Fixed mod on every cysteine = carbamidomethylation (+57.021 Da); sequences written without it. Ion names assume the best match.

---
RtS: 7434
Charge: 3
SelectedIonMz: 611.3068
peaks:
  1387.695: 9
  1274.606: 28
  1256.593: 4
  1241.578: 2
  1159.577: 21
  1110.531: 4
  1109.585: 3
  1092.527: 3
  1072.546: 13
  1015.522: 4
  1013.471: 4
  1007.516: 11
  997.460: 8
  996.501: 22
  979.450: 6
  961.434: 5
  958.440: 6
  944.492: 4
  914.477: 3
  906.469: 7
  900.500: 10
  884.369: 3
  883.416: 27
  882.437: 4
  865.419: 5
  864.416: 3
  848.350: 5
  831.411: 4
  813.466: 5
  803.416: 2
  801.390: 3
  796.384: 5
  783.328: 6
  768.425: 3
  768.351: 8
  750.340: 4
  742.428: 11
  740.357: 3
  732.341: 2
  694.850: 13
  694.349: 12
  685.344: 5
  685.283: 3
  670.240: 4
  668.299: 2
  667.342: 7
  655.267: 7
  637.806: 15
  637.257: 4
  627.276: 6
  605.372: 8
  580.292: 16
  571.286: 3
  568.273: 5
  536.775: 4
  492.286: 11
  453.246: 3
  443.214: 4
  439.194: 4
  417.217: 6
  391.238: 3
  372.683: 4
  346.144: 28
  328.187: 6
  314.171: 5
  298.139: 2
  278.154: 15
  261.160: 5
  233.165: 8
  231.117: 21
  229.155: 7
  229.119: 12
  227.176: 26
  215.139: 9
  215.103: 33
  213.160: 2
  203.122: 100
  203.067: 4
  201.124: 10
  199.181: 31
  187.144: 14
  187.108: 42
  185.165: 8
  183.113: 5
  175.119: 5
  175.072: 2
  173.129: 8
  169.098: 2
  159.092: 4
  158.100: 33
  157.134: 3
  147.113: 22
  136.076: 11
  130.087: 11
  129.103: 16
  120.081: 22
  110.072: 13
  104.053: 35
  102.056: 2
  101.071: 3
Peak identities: 147.113 = y1 | 278.154 = y2 | 391.238 = y3 | 492.286 = y4 | 605.372 = y5 | 742.428 = y6 | 813.466 = y7 | 900.500 = y8 | 1015.522 = y9 | 1072.546 = y10 | 536.775 = y10²⁺ | 1159.577 = y11 | 580.292 = y11²⁺ | 1274.606 = y12 | 637.806 = y12²⁺ | 1387.695 = y13 | 694.349 = y13²⁺ | 801.390 = y15²⁺ | 231.117 = b2 | 346.144 = b3 | 129.103 = y1-H2O | 130.087 = y1-NH3 | 571.286 = y11-H2O²⁺ | 1256.593 = y12-H2O | 685.344 = y13-H2O²⁺ | 203.122 = a2 | 175.072 = int(DS-CO) | 185.165 = int(VL-CO) | 187.108 = int(VD-CO) | 187.144 = int(LT-CO) | 201.124 = int(LD-CO) | 203.067 = int(DS) | 213.160 = int(VL) | 215.103 = int(VD) | 215.139 = int(LT) | 229.119 = int(LD) | 314.171 = int(VDV) | 328.187 = int(DVL) | 443.214 = int(DVLD) | 104.053 = immonium M | 110.072 = immonium H | 694.850 = y13²⁺ M+1
Call: MVDVLDSGDSAHLTLMK, firm
Modified residues: none
Molecular formula: C77H130N20O27S2
Calculated mass: 1830.8856 Da
Intensity explained: 60%
Precursor neutral mass: 1830.899 Da

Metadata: Species sampled: Homo sapiens. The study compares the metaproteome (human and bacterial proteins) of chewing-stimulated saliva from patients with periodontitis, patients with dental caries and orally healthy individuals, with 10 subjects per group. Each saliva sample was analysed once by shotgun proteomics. Recorded for this sample: material: stimulated saliva; extract: LysC and trypsin digest; method: nano-LC C18 reversed phase, Q Exactive HF, top12 DDA HCD. Peptides were fragmented with HCD.